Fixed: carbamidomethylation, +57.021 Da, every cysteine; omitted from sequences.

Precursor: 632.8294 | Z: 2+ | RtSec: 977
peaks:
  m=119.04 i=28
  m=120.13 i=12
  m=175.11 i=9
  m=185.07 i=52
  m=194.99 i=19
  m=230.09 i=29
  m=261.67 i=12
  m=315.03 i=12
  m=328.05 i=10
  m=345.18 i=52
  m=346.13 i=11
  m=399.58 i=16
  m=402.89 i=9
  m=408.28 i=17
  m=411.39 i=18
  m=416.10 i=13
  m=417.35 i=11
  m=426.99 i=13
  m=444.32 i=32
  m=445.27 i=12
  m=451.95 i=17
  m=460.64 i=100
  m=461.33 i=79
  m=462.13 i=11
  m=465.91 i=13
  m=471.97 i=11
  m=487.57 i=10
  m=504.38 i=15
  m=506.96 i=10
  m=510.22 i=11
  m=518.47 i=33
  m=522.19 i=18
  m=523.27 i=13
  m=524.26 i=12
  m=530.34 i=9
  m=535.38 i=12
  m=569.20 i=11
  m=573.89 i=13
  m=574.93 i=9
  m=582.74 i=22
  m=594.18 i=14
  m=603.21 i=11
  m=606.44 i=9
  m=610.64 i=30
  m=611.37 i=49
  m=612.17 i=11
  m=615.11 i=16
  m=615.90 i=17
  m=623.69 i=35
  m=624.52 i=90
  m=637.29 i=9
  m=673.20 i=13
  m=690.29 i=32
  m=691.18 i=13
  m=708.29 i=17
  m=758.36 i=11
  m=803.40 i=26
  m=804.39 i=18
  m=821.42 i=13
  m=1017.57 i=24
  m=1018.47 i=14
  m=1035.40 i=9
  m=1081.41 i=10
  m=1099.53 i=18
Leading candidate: TQDVLGENGR[Label:13C(6)15N(4)]R[Label:13C(6)15N(4)]
Probability correct: 99%
Modifications: a heavy SILAC label on R10 and a heavy SILAC label on R11; Theoretical neutral mass: 1263.6434 Da; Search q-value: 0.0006; Residues the ladder does not order: T1-Q2, G6-E7, G9-R10
Explained peaks:
185.07	y1
408.28	y3
522.19	y4
708.29	y6
821.42	y7
411.39	y7²⁺
460.64	y8²⁺
1035.40	y9
518.47	y9²⁺
230.09	b2
345.18	b3
444.32	b4
803.40	y7-H2O
328.05	b3-NH3
416.10	a4
623.69	precursor-H2O²⁺
445.27	b4 iso1

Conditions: The sample comes from Saccharomyces cerevisiae. The study asks whether the conserved aspartic protease Ddi1 helps repair DNA-protein crosslinks in budding yeast. Chromatin from yeast lacking WSS1 and DDI1, complemented with either wild-type DDI1 or the protease-dead ddi1-D220A and treated with hydroxyurea, was compared by SILAC proteomics. Conditions of this sample: material: chromatin fraction. Enzyme: trypsin. Acquisition: HCD on Orbitrap Fusion. Fragment m/z values are accurate only to about 0.5.